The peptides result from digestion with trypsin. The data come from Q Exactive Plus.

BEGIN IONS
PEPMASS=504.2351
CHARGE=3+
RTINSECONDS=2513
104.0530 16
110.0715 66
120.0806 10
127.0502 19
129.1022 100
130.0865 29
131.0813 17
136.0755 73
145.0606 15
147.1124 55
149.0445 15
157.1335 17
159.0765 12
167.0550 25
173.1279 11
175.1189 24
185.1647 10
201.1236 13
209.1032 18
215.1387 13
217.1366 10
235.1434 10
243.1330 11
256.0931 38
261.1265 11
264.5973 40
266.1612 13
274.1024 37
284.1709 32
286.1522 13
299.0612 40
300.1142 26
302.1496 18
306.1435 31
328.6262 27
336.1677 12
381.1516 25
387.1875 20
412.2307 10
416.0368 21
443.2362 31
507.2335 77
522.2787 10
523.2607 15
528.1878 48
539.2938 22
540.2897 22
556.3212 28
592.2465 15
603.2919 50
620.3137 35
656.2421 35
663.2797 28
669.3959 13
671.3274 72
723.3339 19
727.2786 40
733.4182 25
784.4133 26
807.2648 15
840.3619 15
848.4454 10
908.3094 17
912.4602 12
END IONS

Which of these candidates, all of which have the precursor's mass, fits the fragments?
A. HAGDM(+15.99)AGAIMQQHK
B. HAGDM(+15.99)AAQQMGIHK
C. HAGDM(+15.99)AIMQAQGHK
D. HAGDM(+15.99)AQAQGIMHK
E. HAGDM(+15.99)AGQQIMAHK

HAGDM(+15.99)AGAIMQQHK, candidate A. A count of matched b and y ions gives 17 for A, 8 for B, 9 for C, 10 for D and 10 for E.

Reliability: secure, 99%
Peak assignments: imm. M (104.0530), imm. H (110.0715), y1-H2O (129.1022), y1-NH3 (130.0865), y1 (147.1124), b2 (209.1032), b5²⁺ (264.5973), y2-H2O (266.1612), y2 (284.1709), b6²⁺ (300.1142), b7²⁺ (328.6262), y5²⁺ (336.1677), b4 (381.1516), y3 (412.2307), y4-H2O (522.2787), y4-NH3 (523.2607), b5 (528.1878), y4 (540.2897), b7-CH4SO (592.2465), b7 (656.2421), b8-CH4SO (663.2797), y5 (671.3274), b8 (727.2786), y6 (784.4133), b9 (840.3619), y8 (912.4602)